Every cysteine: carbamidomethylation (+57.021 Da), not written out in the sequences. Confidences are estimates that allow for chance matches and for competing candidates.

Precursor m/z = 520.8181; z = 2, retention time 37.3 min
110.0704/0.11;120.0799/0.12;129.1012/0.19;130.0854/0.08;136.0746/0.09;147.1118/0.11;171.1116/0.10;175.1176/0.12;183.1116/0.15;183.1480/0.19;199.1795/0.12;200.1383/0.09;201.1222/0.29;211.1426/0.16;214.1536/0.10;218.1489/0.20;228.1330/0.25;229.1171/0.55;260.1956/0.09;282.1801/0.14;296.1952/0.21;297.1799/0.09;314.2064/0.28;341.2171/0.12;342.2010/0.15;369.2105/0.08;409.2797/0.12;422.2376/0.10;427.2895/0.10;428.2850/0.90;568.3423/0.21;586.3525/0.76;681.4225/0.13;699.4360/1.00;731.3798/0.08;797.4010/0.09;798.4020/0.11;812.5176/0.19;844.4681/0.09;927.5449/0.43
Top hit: LN(+0.98)LLGTPLAK
ID confidence: 0.99
Explained intensity: 75%
Measured neutral mass: 1039.622 Da
Fragment assignments: 129.1012: y1-H2O, 130.0854: y1-NH3, 147.1118: y1, 171.1116: internal LG, 183.1480: internal PL-CO, 200.1383: y2-H2O, 201.1222: a2, 211.1426: internal PL, 218.1489: y2, 229.1171: b2, 282.1801: internal PLA, 314.2064: a3, 341.2171: y7-H2O++, 342.2010: b3, 369.2105: internal LGTP, 428.2850: y4, 568.3423: y6-H2O, 586.3525: y6, 681.4225: y7-H2O, 699.4360: y7, 812.5176: y8, 927.5449: y9

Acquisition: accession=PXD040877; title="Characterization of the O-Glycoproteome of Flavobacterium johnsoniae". The biological material was derived from Flavobacterium johnsoniae UW101. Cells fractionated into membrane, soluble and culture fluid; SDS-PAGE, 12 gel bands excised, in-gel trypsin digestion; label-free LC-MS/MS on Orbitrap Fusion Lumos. Recorded for this sample: strain: UW101; material: soluble fraction; extract: SDS-PAGE gel bands, trypsin digest. Proteins were proteolysed with trypsin. For these measurements the instrument was Orbitrap Fusion Lumos.